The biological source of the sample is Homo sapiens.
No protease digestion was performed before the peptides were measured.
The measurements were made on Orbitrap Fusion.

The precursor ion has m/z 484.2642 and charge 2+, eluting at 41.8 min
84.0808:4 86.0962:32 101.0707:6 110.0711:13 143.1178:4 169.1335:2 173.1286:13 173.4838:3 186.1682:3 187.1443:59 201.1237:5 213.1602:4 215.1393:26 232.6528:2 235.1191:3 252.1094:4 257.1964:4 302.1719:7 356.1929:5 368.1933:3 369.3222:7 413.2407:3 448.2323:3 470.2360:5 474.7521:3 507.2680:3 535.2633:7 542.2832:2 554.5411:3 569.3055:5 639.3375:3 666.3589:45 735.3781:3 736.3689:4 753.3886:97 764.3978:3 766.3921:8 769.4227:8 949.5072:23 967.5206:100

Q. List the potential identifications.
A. TLSPVNHSL
Estimated probability: 0.99

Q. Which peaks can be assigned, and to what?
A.
ion	m/z
L/I immonium	86.0962
H immonium	110.0711
a2	187.1443
y2-H2O	201.1237
b2	215.1393
NH internal	252.1094
b3	302.1719
y3	356.1929
y7-H2O++	368.1933
PVNH internal	448.2323
y4	470.2360
PVNHS internal	535.2633
y5	569.3055
y6	666.3589
y7-H2O	735.3781
y7-NH3	736.3689
y7	753.3886
precursor	967.5206

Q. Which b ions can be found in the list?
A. b2 and b3.

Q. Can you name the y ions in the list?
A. y3, y4, y5, y6 and y7.

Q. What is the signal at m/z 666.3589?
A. You are looking at y6 at m/z 666.3589, which corresponds to the last 6 residues (PVNHSL), charge 1+.

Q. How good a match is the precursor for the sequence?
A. The deviation from the calculated m/z of 484.2640 is +0.4 ppm.